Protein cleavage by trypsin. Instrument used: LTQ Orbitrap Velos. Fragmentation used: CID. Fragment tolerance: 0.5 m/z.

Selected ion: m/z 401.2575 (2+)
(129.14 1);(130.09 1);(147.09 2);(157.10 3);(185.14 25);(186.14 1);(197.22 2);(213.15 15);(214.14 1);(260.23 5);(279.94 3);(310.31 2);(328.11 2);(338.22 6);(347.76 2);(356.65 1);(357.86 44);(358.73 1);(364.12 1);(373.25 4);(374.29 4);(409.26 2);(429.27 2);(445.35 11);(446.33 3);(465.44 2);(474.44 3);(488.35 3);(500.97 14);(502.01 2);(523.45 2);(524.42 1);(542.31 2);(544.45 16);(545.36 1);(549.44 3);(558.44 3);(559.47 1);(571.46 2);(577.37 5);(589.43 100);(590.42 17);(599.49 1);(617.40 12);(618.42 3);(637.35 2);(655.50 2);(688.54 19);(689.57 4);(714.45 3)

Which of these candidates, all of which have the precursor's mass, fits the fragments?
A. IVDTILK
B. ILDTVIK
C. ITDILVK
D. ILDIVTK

Selected: A, IVDTILK.

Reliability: 0.99
Labelled peaks:
- 147.09: y1+
- 185.14: a2+
- 213.15: b2+
- 260.23: y2+
- 373.25: y3+
- 429.27: b4+
- 474.44: y4+
- 542.31: b5+
- 571.46: y5-H2O+
- 589.43: y5+
- 590.42: y5+ isotope
- 655.50: b6+
- 688.54: y6+
- 689.57: y6+ isotope